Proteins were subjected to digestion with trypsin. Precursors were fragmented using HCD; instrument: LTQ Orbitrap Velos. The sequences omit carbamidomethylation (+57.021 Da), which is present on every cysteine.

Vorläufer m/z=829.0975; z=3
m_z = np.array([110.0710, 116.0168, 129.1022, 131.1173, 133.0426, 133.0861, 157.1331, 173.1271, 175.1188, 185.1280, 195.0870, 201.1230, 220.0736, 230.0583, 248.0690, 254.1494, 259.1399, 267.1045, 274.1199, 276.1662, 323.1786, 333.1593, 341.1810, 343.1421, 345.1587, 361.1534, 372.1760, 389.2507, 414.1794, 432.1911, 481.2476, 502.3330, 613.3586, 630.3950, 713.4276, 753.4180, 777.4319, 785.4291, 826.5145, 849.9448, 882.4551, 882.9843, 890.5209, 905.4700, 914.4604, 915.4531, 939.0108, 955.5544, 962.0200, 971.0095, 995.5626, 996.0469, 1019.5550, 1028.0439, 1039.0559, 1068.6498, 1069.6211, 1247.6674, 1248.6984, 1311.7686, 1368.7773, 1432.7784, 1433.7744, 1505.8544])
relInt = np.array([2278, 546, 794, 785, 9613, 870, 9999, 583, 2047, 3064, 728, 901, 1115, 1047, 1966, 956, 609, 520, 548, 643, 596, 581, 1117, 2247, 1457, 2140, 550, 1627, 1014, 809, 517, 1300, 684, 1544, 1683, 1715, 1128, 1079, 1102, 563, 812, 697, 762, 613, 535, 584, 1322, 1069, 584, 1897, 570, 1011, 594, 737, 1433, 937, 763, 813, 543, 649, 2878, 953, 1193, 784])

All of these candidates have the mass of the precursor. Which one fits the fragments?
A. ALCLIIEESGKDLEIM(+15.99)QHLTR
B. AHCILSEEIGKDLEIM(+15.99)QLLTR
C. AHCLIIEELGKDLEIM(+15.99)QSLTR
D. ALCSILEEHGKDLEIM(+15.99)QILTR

D
Count of matched b and y ions: 5 for A, 10 for B, 3 for C and 17 for D.

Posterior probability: 0.99
Ion assignments:
- y_1+ +R, 175.1188
- y_2+ +T, 276.1662
- y_3+ +L, 389.2507
- y_4+ +I, 502.3330
- y_5+ +Q, 630.3950
- y_6+ +M(+15.99), 777.4319
- y_7+ +I, 890.5209
- y_8+ +E, 1019.5550
- y_10+ +DL, 1247.6674
- y_12+ +GK, 1432.7784
- y_13++ +H, 785.4291
- y_14++ +E, 849.9448
- y_15++ +E, 914.4604
- y_16++ +L, 971.0095
- b_2+ +AL, 185.1280
- b_3+ +C, 345.1587
- b_4+ +S, 432.1911
- y_2-NH3+, 259.1399
- y_6-CH4SO+, 713.4276
- y_7-CH4SO+, 826.5145
- y_8-CH4SO+, 955.5544
- y_11-CH4SO+, 1311.7686
- y_12-CH4SO+, 1368.7773
- y_15-H2O++, 905.4700
- y_16-CH4SO++, 939.0108
- b_4-H2O+, 414.1794
- a_2+, 157.1331
- internal-SI-CO, 173.1271
- internal-HG, 195.0870
- internal-SI, 201.1230
- internal-CS-CO, 220.0736
- internal-CS-H2O, 230.0583
- internal-CS, 248.0690
- internal-LC, 274.1199
- internal-LCS-H2O, 343.1421
- internal-LCS, 361.1534
- internal-LEE, 372.1760
- Imm-H, 110.0710
- Imm-C(cam), 133.0426
- y_12+ 13C, 1433.7744